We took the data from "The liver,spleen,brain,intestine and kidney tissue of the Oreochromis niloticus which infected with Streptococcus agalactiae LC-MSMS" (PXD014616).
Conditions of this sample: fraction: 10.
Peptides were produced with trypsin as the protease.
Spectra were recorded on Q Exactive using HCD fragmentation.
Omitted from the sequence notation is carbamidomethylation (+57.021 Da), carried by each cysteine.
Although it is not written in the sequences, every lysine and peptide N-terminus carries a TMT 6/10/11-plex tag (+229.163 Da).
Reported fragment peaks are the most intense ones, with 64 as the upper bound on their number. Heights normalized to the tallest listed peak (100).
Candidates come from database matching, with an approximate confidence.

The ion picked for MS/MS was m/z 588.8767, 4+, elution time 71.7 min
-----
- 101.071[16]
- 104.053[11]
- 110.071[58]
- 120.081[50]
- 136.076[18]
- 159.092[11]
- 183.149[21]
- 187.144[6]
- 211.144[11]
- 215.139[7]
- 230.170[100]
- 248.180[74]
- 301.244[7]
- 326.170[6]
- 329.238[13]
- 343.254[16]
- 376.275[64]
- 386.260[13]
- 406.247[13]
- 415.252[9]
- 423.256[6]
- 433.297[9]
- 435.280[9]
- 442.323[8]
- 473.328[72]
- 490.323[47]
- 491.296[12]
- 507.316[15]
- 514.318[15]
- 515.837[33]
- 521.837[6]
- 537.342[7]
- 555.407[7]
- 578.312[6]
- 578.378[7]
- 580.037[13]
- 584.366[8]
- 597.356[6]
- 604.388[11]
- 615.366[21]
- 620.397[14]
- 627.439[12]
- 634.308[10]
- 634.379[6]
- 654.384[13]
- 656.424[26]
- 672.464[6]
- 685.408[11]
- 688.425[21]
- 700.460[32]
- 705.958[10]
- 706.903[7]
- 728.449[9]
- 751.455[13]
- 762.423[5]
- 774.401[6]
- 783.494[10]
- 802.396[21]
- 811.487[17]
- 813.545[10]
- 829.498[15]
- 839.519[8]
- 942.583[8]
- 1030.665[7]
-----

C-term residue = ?
K = lysine.

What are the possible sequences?
VGQTLTLVGVIKPDPK (prob. 0.99)

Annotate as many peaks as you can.
230.170 -> whole tag, 473.328 -> y_2, 376.275 -> y_1, 700.460 -> a_5, 656.424 -> y_8(2+), 615.366 -> b_4, 811.487 -> b_6-H2O, 101.071 -> imm. Q, 829.498 -> b_6, 514.318 -> b_3, 386.260 -> b_2, 329.238 -> b_1, 627.439 -> internal GVIK, 685.408 -> y_4, 705.958 -> y_9(2+), 728.449 -> b_5, 942.583 -> b_7, 578.378 -> y_6(2+), 301.244 -> a_1, 597.356 -> b_4-H2O, 521.837 -> y_5(2+)